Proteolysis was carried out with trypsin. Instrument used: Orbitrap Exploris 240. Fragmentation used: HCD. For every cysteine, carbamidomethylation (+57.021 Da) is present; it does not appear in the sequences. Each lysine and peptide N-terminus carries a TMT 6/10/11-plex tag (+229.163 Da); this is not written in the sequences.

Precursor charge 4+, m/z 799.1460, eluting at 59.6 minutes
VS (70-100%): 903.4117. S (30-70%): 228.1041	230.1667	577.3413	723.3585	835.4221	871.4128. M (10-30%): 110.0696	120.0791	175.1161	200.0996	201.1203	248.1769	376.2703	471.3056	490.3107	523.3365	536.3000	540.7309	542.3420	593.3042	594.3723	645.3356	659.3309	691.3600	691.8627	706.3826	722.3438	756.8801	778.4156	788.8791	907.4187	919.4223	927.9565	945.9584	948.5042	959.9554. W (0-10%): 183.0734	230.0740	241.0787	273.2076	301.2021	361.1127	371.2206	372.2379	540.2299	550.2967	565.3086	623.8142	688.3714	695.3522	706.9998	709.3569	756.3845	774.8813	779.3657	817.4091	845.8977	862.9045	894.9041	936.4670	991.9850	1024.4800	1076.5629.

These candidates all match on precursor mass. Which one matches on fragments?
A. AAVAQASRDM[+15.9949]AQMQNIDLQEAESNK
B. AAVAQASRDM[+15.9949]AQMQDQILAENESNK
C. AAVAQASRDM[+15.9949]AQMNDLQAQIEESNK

Pick C, AAVAQASRDM[+15.9949]AQMNDLQAQIEESNK.

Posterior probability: 0.99
Peaks accounted for: {"200.0996": "AQ internal", "230.0740": "ND internal", "230.1667": "tag ion", "273.2076": "a1", "301.2021": "b1", "361.1127": "MND internal", "372.2379": "b2", "376.2703": "y1", "471.3056": "b3", "490.3107": "y2", "542.3420": "b4", "550.2967": "b9(2+)", "577.3413": "y3", "623.8142": "b10(2+)", "659.3309": "b11(2+)", "688.3714": "y4-18", "706.3826": "y4", "723.3585": "b12(2+)", "788.8791": "b13(2+)", "817.4091": "y5-18", "835.4221": "y5", "845.8977": "b14(2+)", "894.9041": "b15-17(2+)", "903.4117": "b15(2+)", "948.5042": "y6", "959.9554": "b16(2+)", "1076.5629": "y7"}